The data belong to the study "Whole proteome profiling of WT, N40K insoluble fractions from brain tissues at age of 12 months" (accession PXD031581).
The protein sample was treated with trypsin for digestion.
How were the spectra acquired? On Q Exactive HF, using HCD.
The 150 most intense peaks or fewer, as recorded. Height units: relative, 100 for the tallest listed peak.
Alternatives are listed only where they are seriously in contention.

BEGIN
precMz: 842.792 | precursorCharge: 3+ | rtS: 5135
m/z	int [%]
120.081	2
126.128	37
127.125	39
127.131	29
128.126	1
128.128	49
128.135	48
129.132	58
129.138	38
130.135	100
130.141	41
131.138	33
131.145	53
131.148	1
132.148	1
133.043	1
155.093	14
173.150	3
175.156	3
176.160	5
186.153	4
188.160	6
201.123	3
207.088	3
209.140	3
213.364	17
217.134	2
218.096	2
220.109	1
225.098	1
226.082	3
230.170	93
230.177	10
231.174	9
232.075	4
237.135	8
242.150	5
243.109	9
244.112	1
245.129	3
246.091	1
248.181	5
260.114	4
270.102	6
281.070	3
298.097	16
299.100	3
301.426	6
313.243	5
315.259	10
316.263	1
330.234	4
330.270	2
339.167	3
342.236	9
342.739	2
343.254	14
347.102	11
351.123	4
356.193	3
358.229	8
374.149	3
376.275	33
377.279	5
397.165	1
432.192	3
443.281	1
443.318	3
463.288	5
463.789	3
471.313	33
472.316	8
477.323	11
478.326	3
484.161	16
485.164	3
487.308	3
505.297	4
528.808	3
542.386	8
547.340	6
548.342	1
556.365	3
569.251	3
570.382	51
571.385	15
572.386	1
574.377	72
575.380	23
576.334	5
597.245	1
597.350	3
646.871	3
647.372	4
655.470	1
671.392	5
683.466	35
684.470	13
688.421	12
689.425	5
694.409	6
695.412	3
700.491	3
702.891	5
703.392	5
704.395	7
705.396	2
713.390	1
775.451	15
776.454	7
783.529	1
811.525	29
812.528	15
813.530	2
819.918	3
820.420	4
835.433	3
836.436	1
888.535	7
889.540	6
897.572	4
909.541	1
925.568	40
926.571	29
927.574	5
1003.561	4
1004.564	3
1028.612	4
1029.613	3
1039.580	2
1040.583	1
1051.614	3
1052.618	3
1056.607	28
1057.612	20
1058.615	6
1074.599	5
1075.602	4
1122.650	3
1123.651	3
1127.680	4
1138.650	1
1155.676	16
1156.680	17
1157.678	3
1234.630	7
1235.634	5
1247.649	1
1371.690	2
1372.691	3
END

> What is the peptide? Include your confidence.
[TMT6plex]-IQVLQNMVHC[Carbamidomethyl]ADLSNPTK[TMT6plex]
P(correct): 99%

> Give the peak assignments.
reporter: 126.128
reporter: 127.125
reporter: 127.131
reporter: 128.126
reporter: 128.128
reporter: 128.135
reporter: 129.132
reporter: 129.138
reporter: 130.135
reporter: 130.141
reporter: 131.138
reporter: 131.145
reporter: 131.148
reporter M+1: 132.148
imm. C(cam): 133.043
int LS: 201.123
int VH-28: 209.140
int NM-28: 218.096
cleaved tag: 230.170
cleaved tag M+1: 231.174
int C[Carbamidomethyl]A: 232.075
int VH: 237.135
int LQ: 242.150
int QN: 243.109
int QN M+1: 244.112
int NM: 246.091
int HC[Carbamidomethyl]-28: 270.102
int HC[Carbamidomethyl]: 298.097
int HC[Carbamidomethyl] M+1: 299.100
a1: 315.259
a1 M+1: 316.263
b1: 343.254
int C[Carbamidomethyl]AD: 347.102
int LQN: 356.193
int QNM: 374.149
y1: 376.275
y1 M+1: 377.279
int VHC[Carbamidomethyl]: 397.165
a2: 443.318
b2: 471.313
b2 M+1: 472.316
y2: 477.323
y2 M+1: 478.326
int HC[Carbamidomethyl]AD: 484.161
int HC[Carbamidomethyl]AD M+1: 485.164
a3: 542.386
y3-18: 556.365
b3: 570.382
b3 M+1: 571.385
b3 M+2: 572.386
y3: 574.377
y3 M+1: 575.380
b9^2: 646.871
b9^2 M+1: 647.372
a4: 655.470
y4-17: 671.392
b4: 683.466
b4 M+1: 684.470
y4: 688.421
y4 M+1: 689.425
y5: 775.451
y5 M+1: 776.454
a5: 783.529
b5: 811.525
b5 M+1: 812.528
b5 M+2: 813.530
b12^2: 819.918
b12^2 M+1: 820.420
y6: 888.535
y6 M+1: 889.540
a6: 897.572
b6: 925.568
b6 M+1: 926.571
b6 M+2: 927.574
y7: 1003.561
y7 M+1: 1004.564
a7: 1028.612
a7 M+1: 1029.613
b7-17: 1039.580
b7-17 M+1: 1040.583
b7: 1056.607
b7 M+1: 1057.612
b7 M+2: 1058.615
y8: 1074.599
y8 M+1: 1075.602
a8: 1127.680
b8-17: 1138.650
b8: 1155.676
b8 M+1: 1156.680
b8 M+2: 1157.678
y9: 1234.630
y9 M+1: 1235.634
y10: 1371.690

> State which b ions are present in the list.
b1, b2, b3, b4, b5, b6, b7, b8, b9 and b12.